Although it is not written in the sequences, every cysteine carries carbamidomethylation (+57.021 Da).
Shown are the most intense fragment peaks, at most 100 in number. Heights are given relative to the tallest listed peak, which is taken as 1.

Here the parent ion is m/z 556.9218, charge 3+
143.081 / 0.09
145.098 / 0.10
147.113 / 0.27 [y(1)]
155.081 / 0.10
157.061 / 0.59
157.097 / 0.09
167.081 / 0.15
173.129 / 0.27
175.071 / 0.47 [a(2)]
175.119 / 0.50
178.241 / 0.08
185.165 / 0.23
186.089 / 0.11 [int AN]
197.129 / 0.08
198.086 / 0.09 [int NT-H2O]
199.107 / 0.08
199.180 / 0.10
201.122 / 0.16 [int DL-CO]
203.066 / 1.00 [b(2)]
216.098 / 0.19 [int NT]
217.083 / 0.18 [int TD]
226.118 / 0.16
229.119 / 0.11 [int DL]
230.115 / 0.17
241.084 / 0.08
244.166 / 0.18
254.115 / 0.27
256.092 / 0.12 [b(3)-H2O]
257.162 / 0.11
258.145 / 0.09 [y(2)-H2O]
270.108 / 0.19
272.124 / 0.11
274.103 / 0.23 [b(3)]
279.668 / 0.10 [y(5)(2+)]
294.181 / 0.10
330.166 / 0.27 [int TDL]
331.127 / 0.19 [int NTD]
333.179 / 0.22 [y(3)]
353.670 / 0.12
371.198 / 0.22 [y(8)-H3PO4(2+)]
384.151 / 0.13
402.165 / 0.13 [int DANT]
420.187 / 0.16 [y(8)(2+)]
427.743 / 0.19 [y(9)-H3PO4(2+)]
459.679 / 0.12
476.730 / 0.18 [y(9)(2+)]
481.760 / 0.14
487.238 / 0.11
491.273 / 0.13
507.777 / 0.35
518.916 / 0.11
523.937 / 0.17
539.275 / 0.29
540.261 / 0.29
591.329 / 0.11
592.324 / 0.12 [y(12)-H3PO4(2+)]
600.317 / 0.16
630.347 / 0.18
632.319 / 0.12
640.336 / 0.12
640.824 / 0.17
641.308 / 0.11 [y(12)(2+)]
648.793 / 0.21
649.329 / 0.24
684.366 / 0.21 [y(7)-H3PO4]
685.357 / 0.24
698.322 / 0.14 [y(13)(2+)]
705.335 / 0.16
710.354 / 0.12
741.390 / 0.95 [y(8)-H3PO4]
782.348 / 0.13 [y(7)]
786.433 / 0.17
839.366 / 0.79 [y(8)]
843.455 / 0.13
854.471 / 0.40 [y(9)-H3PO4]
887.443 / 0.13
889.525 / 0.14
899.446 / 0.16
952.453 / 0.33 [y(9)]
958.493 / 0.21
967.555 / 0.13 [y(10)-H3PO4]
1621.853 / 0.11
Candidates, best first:
1. SDANTDLIGGS[Phospho]PKGEK [99%]
Mods: phosphorylation on S11 | Molecular formula: C65H110N19O30P | Intensity explained: 48% | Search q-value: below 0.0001 | Protein match: Monocarboxylate transporter 1 (Slc16a1, P53986) | Location: 220-235 | Neutral mass: 1667.744 Da | Order not fixed by the main ion series: S1-D2, T5-L7, G10-S11, P12-K13, G14-E15

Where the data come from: Sampled organism(s): Mus musculus. Sample details: strain: C57; material: sensorimotor cortex homogenate; treatment: monomeric alpha-synuclein (control); time: 3 months post-injection; extract: phosphopeptide enrichment (PolyMAC). The enzyme used for digestion was trypsin. Mass spectrometer Orbitrap Fusion Lumos, fragmentation HCD.